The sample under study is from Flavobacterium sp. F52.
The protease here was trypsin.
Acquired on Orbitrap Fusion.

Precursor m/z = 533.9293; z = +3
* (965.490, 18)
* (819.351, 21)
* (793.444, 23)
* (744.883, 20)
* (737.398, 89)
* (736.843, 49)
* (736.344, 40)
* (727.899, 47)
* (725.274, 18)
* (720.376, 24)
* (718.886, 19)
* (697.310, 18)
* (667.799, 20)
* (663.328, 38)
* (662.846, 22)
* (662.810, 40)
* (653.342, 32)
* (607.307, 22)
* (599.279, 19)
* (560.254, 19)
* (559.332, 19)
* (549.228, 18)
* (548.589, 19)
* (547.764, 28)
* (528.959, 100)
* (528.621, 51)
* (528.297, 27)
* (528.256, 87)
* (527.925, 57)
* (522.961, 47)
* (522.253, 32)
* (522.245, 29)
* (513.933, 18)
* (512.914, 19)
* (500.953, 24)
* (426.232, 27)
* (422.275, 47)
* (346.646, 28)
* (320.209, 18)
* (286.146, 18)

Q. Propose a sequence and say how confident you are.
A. {"KFTEEDGSFHFKK": "very strong, 99%"}

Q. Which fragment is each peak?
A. 528.256 [precursor-NH3+++], 527.925 [precursor-H2O+++], 736.843 [y12++ 13C], 422.275 [y3], 736.344 [y12++], 662.810 [y11++], 547.764 [y9++], 559.332 [y4], 965.490 [y8]

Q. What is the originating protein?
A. DNA-binding protein (BB050_00445, A0AAC9CWY9, Flavobacterium anhuiense), residues 50 to 62 (other genes whose proteins hold it: 1).

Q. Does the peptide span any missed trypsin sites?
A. The peptide has 2, after K1 and K12.

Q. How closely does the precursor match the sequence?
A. The theoretical m/z is 533.9316, which gives an error of -4.3 ppm.

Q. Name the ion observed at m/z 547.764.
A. The ion y9++ accounts for m/z 547.764: the last 9 residues (EDGSFHFKK), charge 2+.